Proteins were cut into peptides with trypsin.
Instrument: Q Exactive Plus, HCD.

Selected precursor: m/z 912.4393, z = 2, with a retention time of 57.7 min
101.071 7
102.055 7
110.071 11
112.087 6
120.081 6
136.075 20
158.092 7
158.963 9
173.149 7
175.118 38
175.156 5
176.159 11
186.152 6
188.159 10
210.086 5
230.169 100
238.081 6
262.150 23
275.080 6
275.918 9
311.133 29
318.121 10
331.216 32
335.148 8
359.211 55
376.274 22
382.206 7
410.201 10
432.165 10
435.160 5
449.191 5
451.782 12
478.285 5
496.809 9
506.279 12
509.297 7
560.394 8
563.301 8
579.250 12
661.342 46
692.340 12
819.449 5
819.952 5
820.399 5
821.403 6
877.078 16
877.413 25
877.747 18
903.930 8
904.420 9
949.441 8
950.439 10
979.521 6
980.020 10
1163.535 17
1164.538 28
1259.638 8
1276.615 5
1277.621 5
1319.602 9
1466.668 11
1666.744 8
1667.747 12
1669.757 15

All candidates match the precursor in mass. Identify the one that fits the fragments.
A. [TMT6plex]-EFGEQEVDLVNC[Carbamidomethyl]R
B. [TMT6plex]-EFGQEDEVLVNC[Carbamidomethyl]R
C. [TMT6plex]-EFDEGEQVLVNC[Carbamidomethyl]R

A ([TMT6plex]-EFGEQEVDLVNC[Carbamidomethyl]R). Matching the b and y ions to the spectrum gives 12 for A, 10 for B and 8 for C.

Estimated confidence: 0.99
Ion assignments: 101.071 -> immonium Q; 102.055 -> immonium E; 112.087 -> immonium R-NH3; 120.081 -> immonium F; 158.092 -> y_1-NH3; 175.118 -> y_1; 230.169 -> tag ion; 318.121 -> y_2-NH3; 331.216 -> a_1; 335.148 -> y_2; 359.211 -> b_1; 432.165 -> y_3-NH3; 449.191 -> y_3; 478.285 -> a_2; 506.279 -> b_2; 563.301 -> b_3; 661.342 -> y_5; 692.340 -> b_4; 820.399 -> b_5; 903.930 -> precursor-NH3++; 949.441 -> b_6; 1163.535 -> b_8; 1276.615 -> b_9; 1277.621 -> b_9 13C